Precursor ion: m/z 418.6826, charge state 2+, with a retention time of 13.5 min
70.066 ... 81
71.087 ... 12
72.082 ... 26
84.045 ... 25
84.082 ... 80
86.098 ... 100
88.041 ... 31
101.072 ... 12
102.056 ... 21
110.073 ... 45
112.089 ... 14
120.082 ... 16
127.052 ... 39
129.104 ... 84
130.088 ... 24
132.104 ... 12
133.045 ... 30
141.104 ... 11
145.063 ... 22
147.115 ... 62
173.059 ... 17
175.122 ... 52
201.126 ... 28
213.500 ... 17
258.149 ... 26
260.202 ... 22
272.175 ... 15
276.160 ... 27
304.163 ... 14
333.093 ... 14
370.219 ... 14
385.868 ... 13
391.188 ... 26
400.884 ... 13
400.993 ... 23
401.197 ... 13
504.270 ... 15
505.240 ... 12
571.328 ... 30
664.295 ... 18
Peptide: GDC[Carbamidomethyl]LDEK
Certainty: 98%
Close rivals: none found
Calculated monoisotopic mass: 835.3382 Da; Error: +14.9 ppm; Cleavages seen: 5 of 6; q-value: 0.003; Order not fixed by the main ion series: G1-D2
Ion assignments: 147.115 (y1), 276.160 (y2), 391.188 (y3), 504.270 (y4), 664.295 (y5), 173.059 (b2), 333.093 (b3), 129.104 (y1-H2O), 130.088 (y1-NH3), 258.149 (y2-H2O), 145.063 (a2), 84.045 (E-H2O immonium), 84.082 (K-NH3 immonium), 86.098 (L/I immonium), 88.041 (D immonium), 102.056 (E immonium), 133.045 (C(cam) immonium)

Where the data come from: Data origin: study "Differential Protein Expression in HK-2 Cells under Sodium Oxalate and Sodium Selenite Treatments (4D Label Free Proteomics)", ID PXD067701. The sample comes from Homo sapiens. Proteins were subjected to digestion with trypsin. For these measurements the instrument was Q Exactive and fragmentation was done by HCD.